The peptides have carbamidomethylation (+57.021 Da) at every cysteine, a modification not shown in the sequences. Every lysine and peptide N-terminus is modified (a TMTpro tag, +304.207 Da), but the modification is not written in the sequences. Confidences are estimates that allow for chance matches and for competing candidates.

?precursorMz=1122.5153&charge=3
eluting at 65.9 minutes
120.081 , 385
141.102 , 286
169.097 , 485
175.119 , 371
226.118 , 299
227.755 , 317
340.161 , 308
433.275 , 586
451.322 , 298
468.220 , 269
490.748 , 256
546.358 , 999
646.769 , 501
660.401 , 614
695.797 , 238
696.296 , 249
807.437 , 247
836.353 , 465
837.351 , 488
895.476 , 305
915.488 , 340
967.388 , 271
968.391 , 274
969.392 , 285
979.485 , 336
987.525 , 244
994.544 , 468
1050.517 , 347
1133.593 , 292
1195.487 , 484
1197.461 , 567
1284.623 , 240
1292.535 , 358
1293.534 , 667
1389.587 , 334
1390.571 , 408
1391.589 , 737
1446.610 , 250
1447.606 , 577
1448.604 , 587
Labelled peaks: y1 at 175.119, y7 at 836.353, y8 at 967.388, y10 at 1195.487, y11 at 1292.535, y11++ at 646.769, y12 at 1389.587, y13 at 1446.610, b2 at 433.275, b3 at 546.358, b4 at 660.401, b5 at 807.437, b7 at 979.485, b8 at 1050.517, b10 at 1284.623, b7-CH4SO at 915.488, b9-CH4SO at 1133.593, int(PA-CO) at 141.102, int(PA) at 169.097, int(PAG) at 226.118, int(PAGN) at 340.161, int(PAGNQ) at 468.220, immonium F at 120.081, y7 isotope at 837.351, y8 isotope at 968.391, y8 2nd isotope at 969.392
Call: GAINM[Oxidation]GDAFSPAPAGNQGPPPMMGMNMNNR
How sure: good
Protein's organism: Homo sapiens | Precursor neutral mass: 3364.524 Da | Stretches of unproven order: G1-A2, G6-D7, F9-S10, P11-Q17, P21-M22, G24-N29

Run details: The specimen is from Homo sapiens. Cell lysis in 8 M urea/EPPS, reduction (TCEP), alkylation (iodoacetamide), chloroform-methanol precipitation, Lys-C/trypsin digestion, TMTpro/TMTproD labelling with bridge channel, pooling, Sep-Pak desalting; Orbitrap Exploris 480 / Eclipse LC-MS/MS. Sample details: material: cells. Digestion enzyme: trypsin. Dissociation method: HCD.